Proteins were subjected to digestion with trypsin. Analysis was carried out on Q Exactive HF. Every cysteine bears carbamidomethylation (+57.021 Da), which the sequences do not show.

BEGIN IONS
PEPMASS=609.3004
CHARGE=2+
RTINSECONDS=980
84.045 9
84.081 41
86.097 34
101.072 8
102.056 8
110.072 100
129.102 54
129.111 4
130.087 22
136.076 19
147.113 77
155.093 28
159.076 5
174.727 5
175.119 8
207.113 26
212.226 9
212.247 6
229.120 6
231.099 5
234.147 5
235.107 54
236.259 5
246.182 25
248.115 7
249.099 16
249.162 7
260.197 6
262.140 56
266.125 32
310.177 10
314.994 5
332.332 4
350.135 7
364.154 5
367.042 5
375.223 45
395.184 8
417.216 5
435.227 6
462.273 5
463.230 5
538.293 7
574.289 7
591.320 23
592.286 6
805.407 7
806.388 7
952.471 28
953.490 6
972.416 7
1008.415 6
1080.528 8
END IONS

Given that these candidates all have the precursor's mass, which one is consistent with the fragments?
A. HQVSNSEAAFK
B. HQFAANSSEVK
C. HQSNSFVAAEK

Option B, HQFAANSSEVK.

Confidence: very strong
Fragment assignments:
y1	147.113
y2	246.182
y3	375.223
y8	805.407
y9	952.471
y10	1080.528
b2	266.125
b9	972.416
y1-H2O	129.102
y1-NH3	130.087
b2-H2O	248.115
b2-NH3	249.099
b3-H2O	395.184
internal EV	229.120
imm E-H2O	84.045
imm K-NH3	84.081
imm Q	101.072
imm E	102.056
imm H	110.072